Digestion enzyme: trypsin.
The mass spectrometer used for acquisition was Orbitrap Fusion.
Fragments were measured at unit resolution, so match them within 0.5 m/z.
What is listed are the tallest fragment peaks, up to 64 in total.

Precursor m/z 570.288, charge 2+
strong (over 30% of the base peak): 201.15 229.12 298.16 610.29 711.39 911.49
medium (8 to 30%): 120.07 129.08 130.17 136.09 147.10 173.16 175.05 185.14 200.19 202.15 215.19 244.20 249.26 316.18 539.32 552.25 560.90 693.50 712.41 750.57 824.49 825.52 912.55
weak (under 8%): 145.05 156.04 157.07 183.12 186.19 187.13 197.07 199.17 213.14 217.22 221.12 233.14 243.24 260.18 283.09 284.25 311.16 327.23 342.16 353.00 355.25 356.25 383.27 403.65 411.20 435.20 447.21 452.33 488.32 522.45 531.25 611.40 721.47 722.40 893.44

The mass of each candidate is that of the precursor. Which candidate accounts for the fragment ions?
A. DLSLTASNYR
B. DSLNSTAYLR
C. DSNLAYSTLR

Selected: A, DLSLTASNYR.

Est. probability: 99%
Peak assignments: 711.39 is y6+, 201.15 is a2+, 911.49 is y8+, 610.29 is y5+, 229.12 is b2+, 298.16 is b3-H2O+, 824.49 is y7+, 136.09 is imm(Y), 539.32 is y4+, 912.55 is y8+ isotope, 712.41 is y6+ isotope, 175.05 is y1+, 316.18 is b3+, 825.52 is y7+ isotope, 157.07 is y1-H2O+, 356.25 is y6++, 452.33 is y3+, 411.20 is b4-H2O+, 893.44 is y8-H2O+, 435.20 is y3-NH3+, 611.40 is y5+ isotope